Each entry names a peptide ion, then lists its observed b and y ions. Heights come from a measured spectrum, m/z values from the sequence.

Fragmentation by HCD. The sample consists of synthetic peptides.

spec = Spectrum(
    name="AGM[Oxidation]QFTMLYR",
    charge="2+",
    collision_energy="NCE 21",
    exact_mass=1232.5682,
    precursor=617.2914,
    ms2=[
    (175.119, 28, "y1"),
    (276.101, 46, "b3"),
    (338.182, 51, "y2"),
    (404.160, 38, "b4"),
    (451.266, 36, "y3"),
    (479.744, 4, "y7(2+)"),
    (551.228, 42, "b5"),
    (553.262, 89, "y8(2+)"),
    (581.773, 29, "y9(2+)"),
    (582.307, 41, "y4"),
    (652.276, 12, "b6"),
    (683.354, 100, "y5"),
    (783.316, 12, "b7"),
    (830.423, 85, "y6"),
    (896.400, 18, "b8"),
    (958.482, 87, "y7"),
    (1059.464, 12, "b9")
]
)

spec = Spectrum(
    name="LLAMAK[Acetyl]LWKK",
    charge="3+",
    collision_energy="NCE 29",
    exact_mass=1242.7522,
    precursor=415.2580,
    ms2=[
    (147.113, 21, "y1"),
    (227.175, 19, "b2"),
    (275.208, 16, "y2"),
    (298.213, 2, "b3"),
    (372.742, 4, "y5(2+)"),
    (408.261, 34, "y6(2+)"),
    (461.287, 20, "y3"),
    (473.781, 53, "y7(2+)"),
    (500.290, 1, "b5"),
    (509.299, 100, "y8(2+)"),
    (565.841, 33, "y9(2+)"),
    (574.371, 20, "y4"),
    (670.396, 3, "b6"),
    (744.477, 27, "y5"),
    (815.514, 88, "y6"),
    (946.554, 28, "y7"),
    (1017.591, 10, "y8")
]
)

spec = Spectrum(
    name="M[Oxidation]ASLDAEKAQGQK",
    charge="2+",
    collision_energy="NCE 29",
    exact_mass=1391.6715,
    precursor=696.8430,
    ms2=[
    (147.113, 20, "y1"),
    (219.080, 100, "b2"),
    (275.171, 6, "y2"),
    (306.112, 37, "b3"),
    (332.193, 37, "y3"),
    (419.196, 8, "b4"),
    (430.235, 4, "y8(2+)"),
    (460.251, 18, "y4"),
    (487.749, 7, "y9(2+)"),
    (531.289, 34, "y5"),
    (534.223, 29, "b5"),
    (544.291, 11, "y10(2+)"),
    (559.761, 1, "b11(2+)"),
    (587.807, 74, "y11(2+)"),
    (605.260, 6, "b6"),
    (623.325, 14, "y12(2+)"),
    (659.383, 32, "y6"),
    (734.303, 11, "b7"),
    (788.426, 23, "y7"),
    (859.463, 46, "y8"),
    (862.398, 4, "b8"),
    (933.435, 6, "b9"),
    (974.490, 61, "y9"),
    (1061.493, 10, "b10"),
    (1087.574, 32, "y10"),
    (1118.515, 3, "b11"),
    (1174.606, 41, "y11"),
    (1245.643, 7, "y12"),
    (1246.573, 7, "b12")
]
)

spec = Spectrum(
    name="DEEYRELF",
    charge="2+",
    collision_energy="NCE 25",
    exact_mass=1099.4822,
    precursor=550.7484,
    ms2=[
    (166.086, 100, "y1"),
    (245.077, 80, "b2"),
    (279.170, 20, "y2"),
    (374.119, 23, "b3"),
    (408.213, 1, "y3"),
    (411.667, 18, "b6(2+)"),
    (428.714, 3, "y6(2+)"),
    (468.209, 6, "b7(2+)"),
    (564.314, 18, "y4"),
    (693.284, 6, "b5"),
    (727.377, 55, "y5"),
    (822.326, 40, "b6"),
    (856.420, 85, "y6"),
    (935.411, 64, "b7")
]
)

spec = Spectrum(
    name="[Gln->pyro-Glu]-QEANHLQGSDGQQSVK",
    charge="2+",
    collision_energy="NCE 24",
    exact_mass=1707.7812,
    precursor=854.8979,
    ms2=[
    (147.113, 25, "y1"),
    (246.181, 13, "y2"),
    (333.213, 25, "y3"),
    (461.272, 12, "y4"),
    (563.221, 79, "b5"),
    (624.766, 3, "b12(2+)"),
    (642.321, 55, "y12(2+)"),
    (646.352, 69, "y6"),
    (676.305, 91, "b6"),
    (688.795, 11, "b13(2+)"),
    (699.342, 20, "y13(2+)"),
    (732.311, 15, "b14(2+)"),
    (734.861, 22, "y14(2+)"),
    (761.379, 20, "y7"),
    (804.363, 96, "b7"),
    (848.411, 14, "y8"),
    (861.385, 16, "b8"),
    (905.432, 100, "y9"),
    (1033.491, 66, "y10"),
    (1063.444, 53, "b10"),
    (1120.465, 5, "b11"),
    (1146.575, 49, "y11"),
    (1248.524, 15, "b12"),
    (1283.634, 3, "y12"),
    (1376.583, 10, "b13"),
    (1463.615, 8, "b14"),
    (1562.683, 10, "b15")
]
)

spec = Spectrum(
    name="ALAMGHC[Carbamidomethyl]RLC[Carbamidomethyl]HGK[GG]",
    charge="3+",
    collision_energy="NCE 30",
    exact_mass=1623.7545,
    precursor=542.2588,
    ms2=[
    (185.128, 19, "b2"),
    (256.166, 8, "b3"),
    (261.156, 4, "y1"),
    (318.177, 7, "y2"),
    (455.236, 4, "y3"),
    (522.745, 2, "y7(2+)"),
    (591.274, 12, "y8(2+)"),
    (615.267, 1, "y4"),
    (619.785, 23, "y9(2+)"),
    (654.300, 1, "b11(2+)"),
    (682.810, 1, "b12(2+)"),
    (685.305, 30, "y10(2+)"),
    (720.824, 100, "y11(2+)"),
    (777.366, 6, "y12(2+)"),
    (1044.483, 2, "y7")
]
)

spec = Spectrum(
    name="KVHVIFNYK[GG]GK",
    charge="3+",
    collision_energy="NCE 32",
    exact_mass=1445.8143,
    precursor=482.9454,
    ms2=[
    (147.113, 6, "y1"),
    (183.118, 3, "b3(2+)"),
    (204.134, 44, "y2"),
    (223.640, 1, "y3(2+)"),
    (228.171, 4, "b2"),
    (232.653, 8, "b4(2+)"),
    (289.195, 12, "b5(2+)"),
    (305.171, 6, "y4(2+)"),
    (362.729, 13, "b6(2+)"),
    (365.230, 55, "b3"),
    (419.750, 7, "b7(2+)"),
    (435.727, 2, "y6(2+)"),
    (446.272, 96, "y3"),
    (464.298, 100, "b4"),
    (501.282, 2, "b8(2+)"),
    (577.382, 55, "b5"),
    (609.336, 78, "y4"),
    (610.333, 23, "y9(2+)"),
    (723.378, 72, "y5"),
    (838.493, 14, "b7"),
    (870.447, 57, "y6"),
    (983.531, 9, "y7"),
    (1001.557, 6, "b8"),
    (1082.599, 2, "y8")
]
)

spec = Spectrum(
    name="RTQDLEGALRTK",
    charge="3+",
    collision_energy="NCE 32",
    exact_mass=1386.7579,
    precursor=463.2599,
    ms2=[
    (147.113, 2, "y1"),
    (193.611, 2, "b3(2+)"),
    (248.160, 2, "y2"),
    (251.124, 4, "b4(2+)"),
    (258.156, 5, "b2"),
    (259.176, 1, "y4(2+)"),
    (294.695, 4, "y5(2+)"),
    (323.206, 10, "y6(2+)"),
    (386.215, 10, "b3"),
    (387.727, 1, "y7(2+)"),
    (404.262, 6, "y3"),
    (501.242, 100, "b4"),
    (517.346, 13, "y4"),
    (588.383, 7, "y5"),
    (614.326, 30, "b5"),
    (621.333, 1, "b11(2+)"),
    (645.404, 58, "y6"),
    (743.368, 5, "b6"),
    (774.447, 26, "y7"),
    (800.390, 6, "b7"),
    (871.427, 1, "b8")
]
)

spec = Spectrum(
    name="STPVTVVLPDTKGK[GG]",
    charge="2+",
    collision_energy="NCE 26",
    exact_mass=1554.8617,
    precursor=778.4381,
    ms2=[
    (189.087, 1, "b2"),
    (261.156, 2, "y1"),
    (286.140, 2, "b3"),
    (318.177, 3, "y2"),
    (385.208, 7, "b4"),
    (446.272, 2, "y3"),
    (486.256, 6, "b5"),
    (547.320, 7, "y4"),
    (585.324, 8, "b6"),
    (586.338, 3, "y10(2+)"),
    (648.364, 6, "b13(2+)"),
    (662.347, 4, "y5"),
    (684.393, 58, "b7"),
    (759.400, 100, "y6"),
    (797.477, 5, "b8"),
    (872.484, 48, "y7"),
    (971.552, 49, "y8"),
    (1070.620, 17, "y9"),
    (1171.668, 21, "y10"),
    (1270.737, 2, "y11"),
    (1295.721, 1, "b13"),
    (1367.789, 2, "y12")
]
)

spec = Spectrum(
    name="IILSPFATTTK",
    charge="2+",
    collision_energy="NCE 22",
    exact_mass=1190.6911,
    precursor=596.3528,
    ms2=[
    (227.175, 76, "b2"),
    (340.259, 16, "b3"),
    (383.211, 10, "y7(2+)"),
    (426.727, 2, "y8(2+)"),
    (427.292, 14, "b4"),
    (450.256, 1, "y4"),
    (483.269, 4, "y9(2+)"),
    (539.811, 3, "y10(2+)"),
    (668.361, 1, "y6"),
    (765.414, 38, "y7"),
    (852.446, 37, "y8"),
    (965.530, 100, "y9"),
    (1078.614, 4, "y10")
]
)

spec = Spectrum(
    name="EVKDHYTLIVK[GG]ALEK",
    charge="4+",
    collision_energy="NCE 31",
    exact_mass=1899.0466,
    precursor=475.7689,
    ms2=[
    (147.113, 36, "y1"),
    (229.118, 5, "b2"),
    (276.155, 33, "y2"),
    (305.153, 2, "b5(2+)"),
    (351.711, 3, "y5(2+)"),
    (386.685, 3, "b6(2+)"),
    (389.239, 39, "y3"),
    (401.245, 4, "y6(2+)"),
    (437.209, 14, "b7(2+)"),
    (460.277, 100, "y4"),
    (493.751, 20, "b8(2+)"),
    (550.293, 18, "b9(2+)"),
    (591.009, 5, "y14(3+)"),
    (599.827, 14, "b10(2+)"),
    (609.299, 10, "b5"),
    (702.414, 33, "y5"),
    (801.483, 18, "y6"),
    (873.410, 3, "b7"),
    (914.567, 4, "y7"),
    (986.494, 10, "b8"),
    (1099.578, 7, "b9"),
    (1198.647, 3, "b10")
]
)